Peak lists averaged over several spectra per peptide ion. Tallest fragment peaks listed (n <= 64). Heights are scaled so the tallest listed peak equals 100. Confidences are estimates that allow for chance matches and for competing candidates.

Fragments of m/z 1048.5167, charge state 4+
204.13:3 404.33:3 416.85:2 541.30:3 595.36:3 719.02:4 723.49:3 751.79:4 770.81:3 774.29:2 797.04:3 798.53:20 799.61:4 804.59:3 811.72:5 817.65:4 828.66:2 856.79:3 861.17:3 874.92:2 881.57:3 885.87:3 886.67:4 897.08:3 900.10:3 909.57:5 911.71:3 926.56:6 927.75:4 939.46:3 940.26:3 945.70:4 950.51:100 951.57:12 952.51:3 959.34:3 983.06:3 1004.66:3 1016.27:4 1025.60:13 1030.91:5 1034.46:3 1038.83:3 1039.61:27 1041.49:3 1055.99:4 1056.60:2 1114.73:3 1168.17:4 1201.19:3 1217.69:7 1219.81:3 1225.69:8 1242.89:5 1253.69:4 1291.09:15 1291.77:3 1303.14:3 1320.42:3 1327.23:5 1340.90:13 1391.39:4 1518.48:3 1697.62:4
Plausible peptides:
#1 KPADAESYGNAIYIANHQNNYDMVTASNIVQPPTVTVGK, 0.90
Mods: none
Share of listed intensity explained: 29%
Labelled peaks:
204.13 y_2+
404.33 y_4+
595.36 b_6-NH3+
798.53 y_8+
799.61 y_8+ isotope
909.57 y_9-NH3+
926.56 y_9+
927.75 y_9+ isotope
1025.60 y_10+
1168.17 b_21++
1217.69 b_12+
1225.69 b_22++
1291.09 b_23++
1340.90 b_24++ or y_25-H2O++
1391.39 b_25++
1697.62 b_31++

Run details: Sample species: Escherichia coli. MS/MS fragmentation: HCD. Fragments were measured at unit resolution, so match them within 0.5 m/z.